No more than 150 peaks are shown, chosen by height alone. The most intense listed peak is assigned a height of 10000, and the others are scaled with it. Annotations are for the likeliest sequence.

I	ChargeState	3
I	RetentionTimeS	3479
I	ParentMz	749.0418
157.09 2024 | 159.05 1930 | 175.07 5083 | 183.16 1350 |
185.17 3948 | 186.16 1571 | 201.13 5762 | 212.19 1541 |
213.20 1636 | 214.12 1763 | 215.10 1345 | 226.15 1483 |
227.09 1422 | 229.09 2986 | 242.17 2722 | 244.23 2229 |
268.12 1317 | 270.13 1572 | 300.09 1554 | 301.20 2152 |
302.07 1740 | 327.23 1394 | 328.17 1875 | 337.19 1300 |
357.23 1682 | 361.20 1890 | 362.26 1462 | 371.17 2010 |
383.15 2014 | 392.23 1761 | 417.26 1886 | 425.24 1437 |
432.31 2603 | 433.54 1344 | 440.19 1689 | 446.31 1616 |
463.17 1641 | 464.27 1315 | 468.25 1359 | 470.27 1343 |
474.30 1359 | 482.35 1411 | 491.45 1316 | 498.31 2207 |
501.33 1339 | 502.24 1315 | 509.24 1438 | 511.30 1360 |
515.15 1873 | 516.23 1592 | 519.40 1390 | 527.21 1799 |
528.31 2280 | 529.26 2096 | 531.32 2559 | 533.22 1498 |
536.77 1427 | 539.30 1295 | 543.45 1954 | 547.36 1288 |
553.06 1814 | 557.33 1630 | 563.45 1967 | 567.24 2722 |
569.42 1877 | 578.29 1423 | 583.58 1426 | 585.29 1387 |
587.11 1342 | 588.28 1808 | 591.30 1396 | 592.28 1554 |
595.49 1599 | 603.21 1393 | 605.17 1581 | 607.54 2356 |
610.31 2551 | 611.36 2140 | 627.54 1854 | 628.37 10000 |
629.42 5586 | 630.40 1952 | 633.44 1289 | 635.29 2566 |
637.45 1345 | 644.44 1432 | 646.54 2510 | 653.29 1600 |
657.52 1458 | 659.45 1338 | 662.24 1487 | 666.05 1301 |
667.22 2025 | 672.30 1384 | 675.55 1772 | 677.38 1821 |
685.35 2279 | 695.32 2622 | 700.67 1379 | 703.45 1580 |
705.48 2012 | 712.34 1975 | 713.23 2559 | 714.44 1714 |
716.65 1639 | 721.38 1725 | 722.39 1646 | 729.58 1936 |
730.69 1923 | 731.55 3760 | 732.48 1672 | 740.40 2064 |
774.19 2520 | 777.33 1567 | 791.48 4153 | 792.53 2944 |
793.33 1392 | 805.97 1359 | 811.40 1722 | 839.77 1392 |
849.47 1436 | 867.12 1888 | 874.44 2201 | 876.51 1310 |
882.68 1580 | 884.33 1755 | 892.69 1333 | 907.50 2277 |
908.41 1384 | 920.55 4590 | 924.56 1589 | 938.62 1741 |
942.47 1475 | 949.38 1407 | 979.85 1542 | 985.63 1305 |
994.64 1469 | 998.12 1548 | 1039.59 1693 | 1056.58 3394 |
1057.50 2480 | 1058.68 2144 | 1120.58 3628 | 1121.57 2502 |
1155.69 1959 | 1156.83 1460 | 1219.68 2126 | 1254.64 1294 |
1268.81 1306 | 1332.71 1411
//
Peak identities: 175.07 is y1; 432.31 is y3; 547.36 is y4; 646.54 is y5; 907.50 is y7; 1120.58 is y9; 1219.68 is y10; 610.31 is y10++; 1332.71 is y11; 716.65 is y12++; 774.19 is y13++; 867.12 is y15++; 924.56 is y16++; 157.09 is b2; 270.13 is b3; 563.45 is b11++; 628.37 is y5-H2O; 791.48 is b15-H2O++; 908.41 is y7 isotope; 1121.57 is y9 isotope
Ranked matches: {"GVLQDGEDVLVNVNM[Oxidation]VDKER": "confident"}
Modified residues: oxidation on M15; Calculated mass: 2244.1056 Da; Explained intensity: 19%; Backbone bonds with an ion: 14 of 19; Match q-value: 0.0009; Source protein: U4/U6.U5 tri-snRNP-associated protein 1 (Sart1, Q9Z315); Protein positions: 280-299; Species: Mus musculus; Order taken from the database: G1-V2, G6-E7, N12-V13, N14-M15, K18-E19

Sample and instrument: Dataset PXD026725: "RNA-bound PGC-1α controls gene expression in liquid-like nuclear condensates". The biological material was derived from Mus musculus. Proteolysis: trypsin. Fragments were measured at unit resolution, so match them within 0.5 m/z.